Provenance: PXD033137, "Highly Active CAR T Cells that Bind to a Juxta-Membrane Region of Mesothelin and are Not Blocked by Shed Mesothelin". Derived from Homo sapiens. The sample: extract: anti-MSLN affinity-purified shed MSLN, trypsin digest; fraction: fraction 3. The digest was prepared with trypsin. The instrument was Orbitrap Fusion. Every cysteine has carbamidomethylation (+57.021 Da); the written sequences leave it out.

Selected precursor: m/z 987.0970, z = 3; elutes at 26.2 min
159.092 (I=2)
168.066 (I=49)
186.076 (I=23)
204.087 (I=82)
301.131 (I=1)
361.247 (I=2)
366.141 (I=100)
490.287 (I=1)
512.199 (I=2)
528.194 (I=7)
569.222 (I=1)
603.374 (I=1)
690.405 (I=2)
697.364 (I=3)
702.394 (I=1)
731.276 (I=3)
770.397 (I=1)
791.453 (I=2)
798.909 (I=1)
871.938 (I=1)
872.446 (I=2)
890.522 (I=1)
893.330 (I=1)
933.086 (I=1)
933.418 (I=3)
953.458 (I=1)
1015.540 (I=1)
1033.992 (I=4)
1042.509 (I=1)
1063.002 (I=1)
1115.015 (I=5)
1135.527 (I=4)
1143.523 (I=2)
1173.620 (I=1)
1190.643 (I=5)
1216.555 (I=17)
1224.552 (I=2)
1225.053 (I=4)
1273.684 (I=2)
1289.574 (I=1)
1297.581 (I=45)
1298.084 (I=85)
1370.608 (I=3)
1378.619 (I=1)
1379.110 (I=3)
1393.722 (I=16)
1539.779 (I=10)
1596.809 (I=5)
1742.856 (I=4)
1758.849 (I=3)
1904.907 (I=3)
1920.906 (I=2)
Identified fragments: 159.092 = imm. W | 168.066 = ox HexNAc-2H2O | 186.076 = ox HexNAc-H2O | 204.087 = ox HexNAc | 301.131 = b2 | 361.247 = y3 | 366.141 = ox HexHexNAc | 490.287 = y4 | 512.199 = ox HexHexNAcFuc | 528.194 = ox Hex2HexNAc | 603.374 = y5 | 690.405 = y6 | 697.364 = Y1++ | 770.397 = Y1+Fuc++ | 791.453 = y7 | 798.909 = Y2++ | 871.938 = Y2+Fuc++ | 872.446 = Y2+Fuc++ isotope | 890.522 = y8 | 1190.643 = Y0 | 1393.722 = Y1 | 1539.779 = Y1+Fuc | 1596.809 = Y2 | 1742.856 = Y2+Fuc | 1758.849 = Y3 | 1920.906 = Y4
Suggested sequence: WN[Glycan:HexNAc4Hex5Fuc1]VTSLETLK
P(correct): 0.90
Mods: an N-glycan of composition HexNAc4Hex5Fuc1 on N2
Chemical formula: C122H199N17O66
Precursor mass error: -1.6 ppm
Explained intensity: 62%
Bond coverage: 6 of 9
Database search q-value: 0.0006
Species: Homo sapiens